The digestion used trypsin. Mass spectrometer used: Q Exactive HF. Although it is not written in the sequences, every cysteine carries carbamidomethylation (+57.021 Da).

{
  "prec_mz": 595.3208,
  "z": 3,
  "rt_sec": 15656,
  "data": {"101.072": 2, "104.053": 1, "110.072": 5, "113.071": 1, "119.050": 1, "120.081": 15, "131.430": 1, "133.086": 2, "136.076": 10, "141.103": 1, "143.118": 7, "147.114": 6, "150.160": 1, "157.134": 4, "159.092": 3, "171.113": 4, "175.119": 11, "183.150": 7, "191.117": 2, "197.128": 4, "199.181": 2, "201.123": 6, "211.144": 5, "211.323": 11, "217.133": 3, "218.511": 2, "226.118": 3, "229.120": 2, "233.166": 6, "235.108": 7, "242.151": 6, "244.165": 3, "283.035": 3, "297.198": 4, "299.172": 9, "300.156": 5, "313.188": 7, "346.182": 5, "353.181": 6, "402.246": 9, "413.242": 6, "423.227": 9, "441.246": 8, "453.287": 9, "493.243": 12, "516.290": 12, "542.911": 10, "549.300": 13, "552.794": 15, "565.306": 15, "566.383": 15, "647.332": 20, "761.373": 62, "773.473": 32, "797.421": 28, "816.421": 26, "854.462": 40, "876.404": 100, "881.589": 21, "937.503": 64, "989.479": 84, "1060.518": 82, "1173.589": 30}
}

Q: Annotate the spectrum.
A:
mz,ion
101.072,Q immonium
104.053,M immonium
143.118,a2
171.113,b2
175.119,y1
201.123,internal-LD-CO
229.120,internal-LD
242.151,internal-IQ
299.172,b3
300.156,internal-ALD
313.188,internal-IQA
353.181,b4-NH3
402.246,y3
413.242,internal-LALD
441.246,internal-QALQ
516.290,y4
647.332,y5
761.373,y6
876.404,y7
989.479,y8
1060.518,y9
1173.589,y10

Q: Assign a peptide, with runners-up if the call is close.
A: GIQALQLALDNMNNLR
Probability correct: 0.99

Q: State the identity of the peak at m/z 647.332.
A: What appears at m/z 647.332 is y5, namely the last 5 residues (MNNLR), charge 1+.

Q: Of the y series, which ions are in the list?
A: y1, y3, y4, y5, y6, y7, y8, y9 and y10.